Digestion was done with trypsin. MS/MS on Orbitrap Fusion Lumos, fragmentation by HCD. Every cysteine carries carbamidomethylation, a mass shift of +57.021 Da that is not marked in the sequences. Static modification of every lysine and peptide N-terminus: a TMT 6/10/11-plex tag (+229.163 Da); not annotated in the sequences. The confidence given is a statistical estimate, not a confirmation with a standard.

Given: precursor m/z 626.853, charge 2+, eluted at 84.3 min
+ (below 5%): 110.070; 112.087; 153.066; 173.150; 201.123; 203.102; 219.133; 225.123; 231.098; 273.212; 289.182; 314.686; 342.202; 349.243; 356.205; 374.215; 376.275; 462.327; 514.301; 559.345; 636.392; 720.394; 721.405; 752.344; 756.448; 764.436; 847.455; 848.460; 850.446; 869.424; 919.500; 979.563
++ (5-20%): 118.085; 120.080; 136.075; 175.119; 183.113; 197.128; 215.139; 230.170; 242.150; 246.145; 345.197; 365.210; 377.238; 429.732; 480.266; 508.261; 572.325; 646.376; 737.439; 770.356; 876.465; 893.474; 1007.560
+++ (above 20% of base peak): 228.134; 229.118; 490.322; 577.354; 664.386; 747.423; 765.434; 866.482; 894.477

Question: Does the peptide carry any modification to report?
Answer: None.

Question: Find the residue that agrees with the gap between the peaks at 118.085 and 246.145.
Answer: The two peaks differ by 128.060; this matches glutamine (Q), residue mass 128.059.

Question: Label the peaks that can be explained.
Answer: 118.09 = y(1) +V, 246.15 = y(2) +Q, 876.47 = y(8), 377.24 = b(1) +F, 490.32 = b(2) +L, 577.35 = b(3) +S, 664.39 = b(4) +S, 765.43 = b(5) +T, 894.48 = b(6) +E, 1007.56 = b(7) +L, 228.13 = y(2)-H2O, 229.12 = y(2)-NH3, 342.20 = y(3)-NH3, 559.35 = b(3)-H2O, 646.38 = b(4)-H2O, 747.42 = b(5)-H2O, 349.24 = a(1), 462.33 = a(2), 636.39 = a(4), 737.44 = a(5), 866.48 = a(6), 979.56 = a(7), 183.11 = internal LS-H2O, 201.12 = internal LS, 203.10 = internal TE-CO, 231.10 = internal TE, 242.15 = internal LQ, 120.08 = immonium F, 230.17 = whole tag

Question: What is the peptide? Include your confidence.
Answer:
  FLSSTELQV 0.99

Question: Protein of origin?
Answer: C-phycocyanin alpha subunit (cpcA1, P13530), residues 19 to 27.

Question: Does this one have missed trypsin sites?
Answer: No site was missed.

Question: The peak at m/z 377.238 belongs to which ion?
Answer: It is b(1) at m/z 377.238: the first residue (F), charge 1+.